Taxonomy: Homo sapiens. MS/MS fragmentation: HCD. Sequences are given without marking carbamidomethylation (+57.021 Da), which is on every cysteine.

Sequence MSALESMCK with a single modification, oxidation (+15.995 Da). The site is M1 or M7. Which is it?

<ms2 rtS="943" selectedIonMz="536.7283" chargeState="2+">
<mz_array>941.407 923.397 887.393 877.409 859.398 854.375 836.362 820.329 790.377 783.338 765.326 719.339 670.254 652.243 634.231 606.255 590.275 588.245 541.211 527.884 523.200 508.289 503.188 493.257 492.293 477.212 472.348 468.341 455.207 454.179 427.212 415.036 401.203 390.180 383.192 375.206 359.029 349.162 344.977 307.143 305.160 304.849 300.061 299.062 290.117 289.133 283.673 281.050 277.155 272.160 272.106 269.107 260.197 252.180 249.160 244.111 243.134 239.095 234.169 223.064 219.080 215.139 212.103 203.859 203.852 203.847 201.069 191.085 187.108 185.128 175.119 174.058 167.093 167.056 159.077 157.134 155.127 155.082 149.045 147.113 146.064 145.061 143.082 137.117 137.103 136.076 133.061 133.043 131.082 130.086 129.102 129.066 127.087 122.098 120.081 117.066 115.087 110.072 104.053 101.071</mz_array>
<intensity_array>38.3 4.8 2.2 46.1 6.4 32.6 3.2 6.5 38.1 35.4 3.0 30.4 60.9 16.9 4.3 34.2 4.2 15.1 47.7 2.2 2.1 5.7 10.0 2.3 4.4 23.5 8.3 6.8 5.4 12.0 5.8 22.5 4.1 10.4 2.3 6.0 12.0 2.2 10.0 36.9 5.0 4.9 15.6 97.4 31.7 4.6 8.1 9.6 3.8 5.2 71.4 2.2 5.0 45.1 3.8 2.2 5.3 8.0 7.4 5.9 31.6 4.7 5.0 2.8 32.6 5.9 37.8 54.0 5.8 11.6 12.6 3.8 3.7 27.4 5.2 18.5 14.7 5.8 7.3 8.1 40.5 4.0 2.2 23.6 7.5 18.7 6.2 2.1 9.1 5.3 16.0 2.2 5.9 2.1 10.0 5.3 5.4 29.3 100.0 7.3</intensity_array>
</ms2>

Site = M7; peptide = MSALESM[Oxidation]CK. Putting the modification on M7 matches y4 at 541.211, y5 at 670.254 and y8 at 941.407; putting it on M1 does not.

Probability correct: 99%
Matched peaks:
104.053 imm M
129.102 y1-H2O
130.086 y1-NH3
131.082 int(SA-CO)
133.043 imm C(cam)
147.113 y1
157.134 int(AL-CO)
159.077 int(SA)
185.128 int(AL)
191.085 a2
201.069 b2-H2O
215.139 int(LE-CO)
219.080 b2
243.134 int(LE)
272.106 b3-H2O
272.160 int(SAL)
289.133 y2-H2O
290.117 b3
307.143 y2
390.180 y3-CH4SO
401.203 int(SALE)
454.179 y3
477.212 y4-CH4SO
523.200 y4-H2O
541.211 y4
606.255 y5-CH4SO
652.243 y5-H2O
670.254 y5
719.339 y6-CH4SO
765.326 y6-H2O
783.338 y6
790.377 y7-CH4SO
836.362 y7-H2O
854.375 y7
877.409 y8-CH4SO
923.397 y8-H2O
941.407 y8